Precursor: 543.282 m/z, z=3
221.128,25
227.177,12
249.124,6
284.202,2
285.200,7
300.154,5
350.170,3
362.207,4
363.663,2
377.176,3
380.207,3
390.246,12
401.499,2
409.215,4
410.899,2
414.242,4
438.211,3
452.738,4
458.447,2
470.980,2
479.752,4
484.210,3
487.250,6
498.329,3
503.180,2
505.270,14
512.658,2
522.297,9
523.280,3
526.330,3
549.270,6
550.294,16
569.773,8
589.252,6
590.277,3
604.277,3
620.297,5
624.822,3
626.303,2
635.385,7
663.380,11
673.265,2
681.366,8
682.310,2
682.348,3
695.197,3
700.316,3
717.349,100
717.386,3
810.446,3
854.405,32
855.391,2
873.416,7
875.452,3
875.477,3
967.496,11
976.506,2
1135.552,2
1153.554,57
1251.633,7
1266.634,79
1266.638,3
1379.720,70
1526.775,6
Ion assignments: 390.246 (y3), 505.270 (y4), 620.297 (y5), 717.349 (y6), 854.405 (y7), 967.496 (y8), 1153.554 (y10), 1266.638 (y11), 1379.720 (y12), 1526.775 (y13), 249.124 (b2), 362.207 (b3), 700.316 (y6-NH3), 350.170 (y6-H2O^2), 1135.552 (y10-H2O), 624.822 (y11-H2O^2), 681.366 (y12-H2O^2), 221.128 (a2), 300.154 (internal IGE), 484.210 (internal PDDR)
Proposed peptide: TFIIGELHPDDRSK, probability 99%
Calculated monoisotopic mass: 1626.8366 Da
Bond coverage: 10 of 13
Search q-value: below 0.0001
From protein: Cytochrome b5 (CYB5A, P00171)
Residues: 78-91
Taxon: Bos taurus
Neutral mass: 1626.824 Da
Order taken from the database: G5-E6, R12-K14

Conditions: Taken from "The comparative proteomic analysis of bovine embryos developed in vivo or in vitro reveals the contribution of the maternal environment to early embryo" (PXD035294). organism=Bos taurus. Sample details: material: pool of 4 embryos; time: 4-6 cell stage. Cleavage enzyme: trypsin. The experiment used timsTOF as its mass spectrometer.